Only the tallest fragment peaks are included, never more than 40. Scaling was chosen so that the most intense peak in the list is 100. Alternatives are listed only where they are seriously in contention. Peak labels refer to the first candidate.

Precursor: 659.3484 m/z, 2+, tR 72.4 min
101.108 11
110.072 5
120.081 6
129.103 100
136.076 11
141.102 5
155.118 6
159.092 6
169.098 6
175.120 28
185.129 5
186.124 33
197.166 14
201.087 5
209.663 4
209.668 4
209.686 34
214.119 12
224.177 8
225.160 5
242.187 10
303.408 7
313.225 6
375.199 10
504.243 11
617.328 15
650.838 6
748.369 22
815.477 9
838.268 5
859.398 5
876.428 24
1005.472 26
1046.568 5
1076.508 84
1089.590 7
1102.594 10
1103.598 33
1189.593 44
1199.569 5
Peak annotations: 175.12 is y1 +R; 375.20 is y3 +AE; 504.24 is y4 +E; 617.33 is y5 +L; 748.37 is y6 +M; 876.43 is y7 +Q; 1005.47 is y8 +E; 1076.51 is y9 +A; 1189.59 is y10 +L; 242.19 is b2 +KL; 313.23 is b3 +A; 859.40 is y7-NH3; 224.18 is b2-H2O; 225.16 is b2-NH3; 101.11 is a1; 650.84 is prec-NH3^2+; 185.13 is int(LA); 201.09 is int(AE)
Peptide call: KLAEQMLEAER (confidence 99%)
PTMs: none; Elemental formula: C55H96N16O19S; Calculated mass: 1316.6758 Da; Matched intensity: 50%; Bonds covered: 9 of 10; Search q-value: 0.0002; Protein: Mitochondrial import inner membrane translocase subunit TIM50-C (ttm50, Q9W4V8); Residues: 398-408; Species: Drosophila melanogaster; Measured neutral mass: 1316.682 Da; Residues whose order the peaks leave open: A9-E10

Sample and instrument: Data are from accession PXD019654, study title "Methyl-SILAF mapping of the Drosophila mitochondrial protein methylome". The origin of the sample is Drosophila melanogaster. enzyme=trypsin. Precursor fragmentation: HCD.